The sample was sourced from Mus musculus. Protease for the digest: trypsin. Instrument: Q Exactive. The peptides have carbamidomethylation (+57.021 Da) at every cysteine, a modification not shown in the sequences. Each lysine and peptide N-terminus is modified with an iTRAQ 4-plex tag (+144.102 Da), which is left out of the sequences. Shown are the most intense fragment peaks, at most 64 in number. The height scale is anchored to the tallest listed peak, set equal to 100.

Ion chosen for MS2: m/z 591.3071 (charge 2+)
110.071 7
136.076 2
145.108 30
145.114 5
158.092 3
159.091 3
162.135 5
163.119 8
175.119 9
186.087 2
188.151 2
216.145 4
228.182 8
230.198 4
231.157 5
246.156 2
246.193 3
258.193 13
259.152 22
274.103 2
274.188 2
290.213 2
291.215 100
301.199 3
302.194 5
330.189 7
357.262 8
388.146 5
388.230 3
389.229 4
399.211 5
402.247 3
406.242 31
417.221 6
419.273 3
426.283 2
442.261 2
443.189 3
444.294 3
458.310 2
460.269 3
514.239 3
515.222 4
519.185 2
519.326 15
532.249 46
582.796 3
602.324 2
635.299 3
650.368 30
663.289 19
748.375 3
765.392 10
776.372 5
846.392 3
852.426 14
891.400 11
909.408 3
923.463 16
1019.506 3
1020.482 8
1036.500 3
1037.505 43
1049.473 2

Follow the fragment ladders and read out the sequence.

Neutral mass 1180.600 Da (precursor m/z 591.3071, 2+).

Here is the y series, read from the C-terminus and starting from water plus a proton (19.018):
y1 291.215: +272.197 = K(+144.10)
y2 406.242: +115.027 = D
y3 519.326: +113.084 = L/I
y4 650.368: +131.042 = M
y5 765.392: +115.024 = D
y6 852.426: +87.034 = S
y7 923.463: +71.037 = A
End of the y ladder to MH+: 258.14 = N with the terminal +144.10

b-ion series, N-terminus onward, starting at 1.007 (a proton):
b1 259.152: +258.145 = N with the terminal +144.10
b2 330.189: +71.037 = A
b3 417.221: +87.032 = S
b4 532.249: +115.028 = D
b5 663.289: +131.040 = M
b6 776.372: +113.083 = L/I
b7 891.400: +115.028 = D
Interval from the last b ion to the full peptide (MH+ less H2O): 272.20 = K(+144.10)

Result: NASDMIDK, 1180.600 Da (calculated). Telling L from I takes more than these masses.

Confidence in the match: high
What each peak is:
m/z 145.108: whole tag
m/z 231.157: a(1)
m/z 259.152: b(1)
m/z 274.103: int. ASD
m/z 274.188: y(1)-17
m/z 291.215: y(1)
m/z 302.194: a(2)
m/z 330.189: b(2)
m/z 388.230: y(2)-18
m/z 389.229: a(3)
m/z 399.211: b(3)-18
m/z 406.242: y(2)
m/z 417.221: b(3)
m/z 514.239: b(4)-18
m/z 515.222: b(4)-17
m/z 519.326: y(3)
m/z 532.249: b(4)
m/z 582.796: precursor-17^2+
m/z 650.368: y(4)
m/z 663.289: b(5)
m/z 748.375: a(6)
m/z 765.392: y(5)
m/z 776.372: b(6)
m/z 852.426: y(6)
m/z 891.400: b(7)
m/z 923.463: y(7)